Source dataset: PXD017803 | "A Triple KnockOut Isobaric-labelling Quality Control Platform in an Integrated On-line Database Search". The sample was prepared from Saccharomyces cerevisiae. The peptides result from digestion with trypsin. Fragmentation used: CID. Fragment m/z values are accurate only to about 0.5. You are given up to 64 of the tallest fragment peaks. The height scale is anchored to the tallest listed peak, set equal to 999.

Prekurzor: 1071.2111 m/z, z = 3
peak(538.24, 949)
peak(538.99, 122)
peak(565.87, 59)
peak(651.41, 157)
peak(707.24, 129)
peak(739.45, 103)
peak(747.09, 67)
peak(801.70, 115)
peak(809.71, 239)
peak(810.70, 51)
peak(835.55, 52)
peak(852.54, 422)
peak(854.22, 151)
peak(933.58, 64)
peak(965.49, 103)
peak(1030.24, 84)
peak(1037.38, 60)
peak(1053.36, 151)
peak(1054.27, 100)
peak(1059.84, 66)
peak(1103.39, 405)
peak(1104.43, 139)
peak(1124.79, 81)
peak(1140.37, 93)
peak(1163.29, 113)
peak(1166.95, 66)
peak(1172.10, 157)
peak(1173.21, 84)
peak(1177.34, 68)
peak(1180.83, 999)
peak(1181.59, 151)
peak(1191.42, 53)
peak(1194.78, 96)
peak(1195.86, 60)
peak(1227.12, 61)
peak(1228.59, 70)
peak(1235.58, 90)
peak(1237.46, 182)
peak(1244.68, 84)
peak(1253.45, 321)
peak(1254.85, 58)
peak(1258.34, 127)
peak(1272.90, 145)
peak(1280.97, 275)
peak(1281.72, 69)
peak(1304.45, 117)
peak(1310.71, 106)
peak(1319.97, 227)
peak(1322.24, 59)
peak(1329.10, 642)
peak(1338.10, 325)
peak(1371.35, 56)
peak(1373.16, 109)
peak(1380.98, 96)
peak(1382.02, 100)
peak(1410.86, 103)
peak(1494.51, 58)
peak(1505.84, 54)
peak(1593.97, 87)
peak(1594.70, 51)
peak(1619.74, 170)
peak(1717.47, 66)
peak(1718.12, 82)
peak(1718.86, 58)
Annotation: {"538.24": "y2 +SK(itraq8)", "651.41": "y3 +I", "852.54": "y5 +NS", "965.49": "y6 +I", "1194.78": "y8 +DN", "1494.51": "y11 +NDA", "1593.97": "y12 +V", "854.22": "y13^2 +I", "1140.37": "y19^2", "1253.45": "y21^2 +PE", "1310.71": "y22^2 +D", "1410.86": "y24^2 +EA", "707.24": "b4", "933.58": "b6 +PE", "1103.39": "b8 +GL", "1304.45": "b10 +SN", "1505.84": "b12 +SN", "809.71": "b13^2 +I", "1180.83": "b20^2", "1237.46": "b21^2 +N", "1280.97": "b22^2 +S", "1338.10": "b23^2 +I", "1380.98": "b24^2 +S", "1228.59": "b21-H2O^2", "1329.10": "b23-H2O^2 or b23-NH3^2", "1104.43": "b8 M+1", "1195.86": "y8 M+1"}
Putative IDs:
* (itraq8)-SEADPEGLSNSNIVNDADNINSISK(itraq8)	0.99
Molecular formula: C119[13C]14H219N37[15N]2O52; Explained intensity: 65%